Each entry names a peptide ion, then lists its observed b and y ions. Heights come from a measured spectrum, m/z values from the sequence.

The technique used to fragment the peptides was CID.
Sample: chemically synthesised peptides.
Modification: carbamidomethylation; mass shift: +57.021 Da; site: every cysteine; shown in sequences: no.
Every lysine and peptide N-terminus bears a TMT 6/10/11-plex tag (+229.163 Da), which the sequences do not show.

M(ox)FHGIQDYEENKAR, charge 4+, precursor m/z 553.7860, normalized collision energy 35
331.170 7 b3++
359.232 10 y4++
377.206 1 b1+
416.223 5 b5++
423.753 4 y5++
461.235 2 y9+++
480.252 3 b6++
488.275 2 y6++
517.937 2 y11+++
524.274 4 b2+
537.766 100 b7++
569.806 13 y7++
619.297 1 b8++
627.320 10 y8++
656.329 3 b12+++
661.333 4 b3+
680.008 1 b13+++
683.819 4 b9++
691.349 13 y9++
747.891 5 y10++
776.402 18 y11++

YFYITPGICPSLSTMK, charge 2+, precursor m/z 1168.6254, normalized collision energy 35
376.276 8 y1+
393.234 11 b1+
507.316 4 y2+
540.302 18 b2+
576.801 1 y8++
608.364 5 y3+
695.396 8 y4+
703.365 48 b3+
710.380 4 y11++
760.904 3 y12++
808.480 5 y5+
816.449 56 b4+
817.446 14 y13++
895.512 3 y6+
917.497 69 b5+
992.565 25 y7+
1014.550 1 b6+
1071.571 9 b7+
1152.595 25 y8+
1184.655 11 b8+
1265.679 3 y9+
1322.701 7 y10+
1344.686 10 b9+
1419.754 100 y11+
1520.801 36 y12+
1633.885 15 y13+
1641.855 2 b12+
1796.949 7 y14+
1944.017 3 y15+
1960.975 3 b15+

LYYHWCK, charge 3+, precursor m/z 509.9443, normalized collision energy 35
343.254 6 b1+
361.696 33 y3++
376.276 37 y1+
403.724 59 b4++
430.226 12 y4++
496.763 38 b5++
536.306 100 y2+
576.779 16 b6++
593.289 2 y6++
669.381 76 b3+
722.386 63 y3+
806.440 69 b4+
859.445 1 y4+

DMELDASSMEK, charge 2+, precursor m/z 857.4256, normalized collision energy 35
345.197 15 b1+
376.276 24 y1+
476.238 7 b2+
505.318 7 y2+
605.280 33 b3+
636.359 8 y3+
718.364 12 b4+
723.391 14 y4+
810.423 20 y5+
833.391 100 b5+
881.460 73 y6+
904.428 14 b6+
991.460 9 b7+
996.487 25 y7+
1078.492 4 b8+
1109.571 22 y8+
1209.533 2 b9+
1238.614 8 y9+
1338.575 14 b10+
1369.654 14 y10+

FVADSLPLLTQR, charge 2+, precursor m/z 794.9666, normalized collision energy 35
303.178 2 y2+
377.239 24 b1+
404.225 3 y3+
476.307 20 b2+
517.309 4 y4+
547.344 10 b3+
630.393 5 y5+
662.371 98 b4+
727.446 36 y6+
749.403 21 b5+
840.530 7 y7+
862.487 37 b6+
927.562 100 y8+
959.540 2 b7+
1042.589 17 y9+
1072.624 14 b8+
1113.626 38 y10+
1185.708 9 b9+
1212.695 28 y11+
1286.756 2 b10+
1414.814 7 b11+

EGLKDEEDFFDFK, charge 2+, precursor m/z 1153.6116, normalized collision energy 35
359.213 2 b1+
376.276 7 y1+
416.234 1 b2+
523.344 85 y2+
524.271 5 y6++
529.318 2 b3+
638.371 10 y3+
687.861 6 b8++
761.396 2 b9++
785.440 7 y4+
834.930 1 b10++
886.576 13 b4+
889.456 4 y10++
892.443 20 b11++
932.508 81 y5+
945.998 2 y11++
965.977 5 b12++
974.509 46 y12++
1001.603 63 b5+
1047.535 15 y6+
1130.646 14 b6+
1176.578 9 y7+
1259.688 18 b7+
1305.620 49 y8+
1374.715 91 b8+
1420.647 15 y9+
1521.784 8 b9+
1668.852 9 b10+
1777.905 5 y10+
1783.879 100 b11+
1930.948 9 b12+
1948.010 8 y12+

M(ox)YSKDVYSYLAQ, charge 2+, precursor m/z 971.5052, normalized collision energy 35
377.206 1 b1+
494.261 1 y4+
599.831 4 b6++
627.301 1 b3+
681.362 7 b7++
724.878 11 b8++
783.406 2 y11++
806.410 35 b9++
843.425 2 y7+
862.952 78 b10++
898.471 100 b11++
1099.586 7 b5+
1198.654 3 b6+
1361.718 3 b7+
1565.805 1 y11+

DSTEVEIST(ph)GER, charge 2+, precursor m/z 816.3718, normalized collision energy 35
304.162 5 y2+
345.197 31 b1+
361.183 99 y3+
371.660 2 y6++
432.229 10 b2+
533.277 6 b3+
542.197 4 y4+
550.237 3 y9++
600.761 10 y10++
629.229 21 y5+
644.277 55 y11++
662.319 48 b4+
742.313 42 y6+
761.388 41 b5+
871.356 13 y7+
890.430 100 b6+
970.424 21 y8+
1003.515 61 b7+
1090.547 20 b8+
1099.467 4 y9+
1200.514 8 y10+
1271.561 2 b9+
1287.546 20 y11+
1457.625 25 b11+

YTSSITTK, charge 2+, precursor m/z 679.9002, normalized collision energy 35
376.276 37 y1+
393.234 55 b1+
433.263 2 y6++
477.323 40 y2+
494.281 30 b2+
578.371 86 y3+
581.313 23 b3+
668.345 32 b4+
691.455 23 y4+
778.487 36 y5+
781.429 39 b5+
865.519 58 y6+
882.477 27 b6+
966.567 100 y7+
983.525 12 b7+

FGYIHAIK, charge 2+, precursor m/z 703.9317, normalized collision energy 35
349.232 12 y4++
376.276 66 y1+
377.239 26 b1+
405.774 2 y5++
424.237 4 b5++
434.260 19 b2+
459.755 8 b6++
487.305 2 y6++
489.360 60 y2+
515.816 8 y7++
516.297 5 b7++
560.397 70 y3+
597.323 100 b3+
697.456 66 y4+
710.407 36 b4+
810.540 42 y5+
847.466 54 b5+
918.503 53 b6+
973.603 12 y6+
1030.625 35 y7+
1031.588 57 b7+

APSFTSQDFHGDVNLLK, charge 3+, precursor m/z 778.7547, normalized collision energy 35
301.207 6 b1+
301.726 1 y3++
358.747 2 y4++
376.276 19 y1+
408.281 1 y5++
485.292 3 b3+
489.360 17 y2+
562.835 16 y8++
602.444 11 y3+
632.361 6 b4+
636.369 17 y9++
674.330 20 b10++
693.883 7 y10++
702.841 7 b11++
716.487 33 y4+
733.408 9 b5+
757.912 100 y11++
760.354 51 b12++
801.428 4 y12++
809.889 8 b13++
815.555 15 y5+
820.440 4 b6+
851.952 1 y13++
866.910 21 b14++
923.452 21 b15++
925.486 3 y14++
930.582 10 y6+
948.499 4 b7+
969.002 2 y15++
979.994 12 b16++
987.604 41 y7+
1017.528 21 y16++
1063.526 32 b8+
1124.662 7 y8+
1210.594 19 b9+
1271.731 2 y9+
1386.758 1 y10+

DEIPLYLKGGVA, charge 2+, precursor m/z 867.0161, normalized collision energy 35
345.197 22 b1+
474.240 63 b2+
587.324 52 b3+
660.424 15 y5+
684.377 5 b4+
715.937 22 b8++
744.447 13 b9++
772.958 24 b10++
773.508 28 y6+
797.461 9 b5+
822.492 58 b11++
936.572 12 y7+
960.524 11 b6+
1049.656 4 y8+
1073.608 8 b7+
1146.708 100 y9+
1259.792 13 y10+
1388.835 8 y11+
1487.887 1 b9+

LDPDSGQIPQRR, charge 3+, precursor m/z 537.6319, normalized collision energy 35
175.119 3 y1+
230.143 2 y3++
278.669 4 y4++
343.254 3 b1+
399.241 5 y6++
427.751 2 y7++
458.281 73 b2+
459.279 15 y3+
471.267 100 y8++
528.781 3 y9++
556.331 6 y4+
577.307 80 y10++
634.821 2 y11++
669.415 3 y5+
670.361 47 b4+
718.888 6 b11++
757.393 3 b5+
814.414 1 b6+
942.473 6 b7+
1055.557 2 b8+

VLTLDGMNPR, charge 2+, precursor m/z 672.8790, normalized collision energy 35
272.172 5 y2+
329.239 13 b1+
442.323 10 b2+
543.370 7 b3+
574.277 100 y5+
656.454 5 b4+
689.304 4 y6+
771.481 78 b5+
802.388 5 y7+
828.503 5 b6+
903.435 12 y8+
959.543 5 b7+
1016.519 21 y9+
1073.586 14 b8+
1170.639 1 b9+